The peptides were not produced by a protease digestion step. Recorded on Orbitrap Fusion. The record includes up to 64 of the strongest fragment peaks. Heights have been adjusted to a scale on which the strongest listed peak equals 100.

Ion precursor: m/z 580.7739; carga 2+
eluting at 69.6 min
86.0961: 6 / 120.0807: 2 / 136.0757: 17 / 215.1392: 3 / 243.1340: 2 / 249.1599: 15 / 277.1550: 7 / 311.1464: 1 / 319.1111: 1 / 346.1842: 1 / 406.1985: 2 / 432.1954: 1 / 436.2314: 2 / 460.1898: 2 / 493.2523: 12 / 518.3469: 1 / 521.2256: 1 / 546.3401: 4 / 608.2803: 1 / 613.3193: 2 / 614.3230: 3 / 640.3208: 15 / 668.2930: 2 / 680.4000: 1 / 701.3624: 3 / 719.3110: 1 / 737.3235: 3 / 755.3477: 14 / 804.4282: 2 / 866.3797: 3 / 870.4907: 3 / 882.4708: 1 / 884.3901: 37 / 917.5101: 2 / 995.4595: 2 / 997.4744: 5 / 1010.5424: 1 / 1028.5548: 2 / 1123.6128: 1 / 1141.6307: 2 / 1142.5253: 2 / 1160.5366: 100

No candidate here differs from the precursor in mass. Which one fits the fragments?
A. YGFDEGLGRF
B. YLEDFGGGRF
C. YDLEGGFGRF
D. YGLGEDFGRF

B fits best. b and y ions matched: 2 for A, 11 for B, 4 for C and 2 for D.

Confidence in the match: 99%
Peak annotations: 86.0961 -> immonium L/I, 120.0807 -> immonium F, 136.0757 -> immonium Y, 215.1392 -> int LE-CO, 243.1340 -> int LE, 249.1599 -> a2, 277.1550 -> b2, 406.1985 -> b3, 436.2314 -> y4, 493.2523 -> y5, 521.2256 -> b4, 640.3208 -> y6, 668.2930 -> b5, 755.3477 -> y7, 866.3797 -> y8-H2O, 884.3901 -> y8, 995.4595 -> b9, 997.4744 -> y9, 1160.5366 -> precursor